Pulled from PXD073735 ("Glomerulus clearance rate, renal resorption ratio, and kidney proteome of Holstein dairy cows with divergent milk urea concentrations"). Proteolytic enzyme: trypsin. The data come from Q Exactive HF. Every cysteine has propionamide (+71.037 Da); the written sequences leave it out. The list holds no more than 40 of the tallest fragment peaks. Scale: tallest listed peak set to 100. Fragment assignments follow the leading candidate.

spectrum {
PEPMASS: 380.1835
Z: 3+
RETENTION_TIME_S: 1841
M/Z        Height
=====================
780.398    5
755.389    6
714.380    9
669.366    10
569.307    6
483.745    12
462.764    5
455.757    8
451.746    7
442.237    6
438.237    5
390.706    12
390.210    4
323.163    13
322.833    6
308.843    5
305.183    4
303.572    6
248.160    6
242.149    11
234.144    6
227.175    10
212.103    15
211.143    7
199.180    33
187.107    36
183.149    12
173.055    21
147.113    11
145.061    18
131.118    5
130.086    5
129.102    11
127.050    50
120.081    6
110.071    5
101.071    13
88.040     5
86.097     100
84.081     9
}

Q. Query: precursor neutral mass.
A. 1137.529 Da; that is (m/z − 1.00728) times 3.

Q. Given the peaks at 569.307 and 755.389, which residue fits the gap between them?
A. The peaks are 186.082 apart, matching tryptophan (W) with residue mass 186.079.

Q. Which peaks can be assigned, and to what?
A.
y1 +K	147.11
y4 +FM(ox)K	569.31
y5 +W	755.39
y7^2 +PN	483.75
y7^3	322.83
b2 +GD	173.06
y1-18	129.10
y1-17	130.09
y7-64^2	451.75
a2	145.06
imm K-17	84.08
imm D	88.04
imm F	120.08

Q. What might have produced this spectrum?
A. GDPNWFM(ox)KK 0.99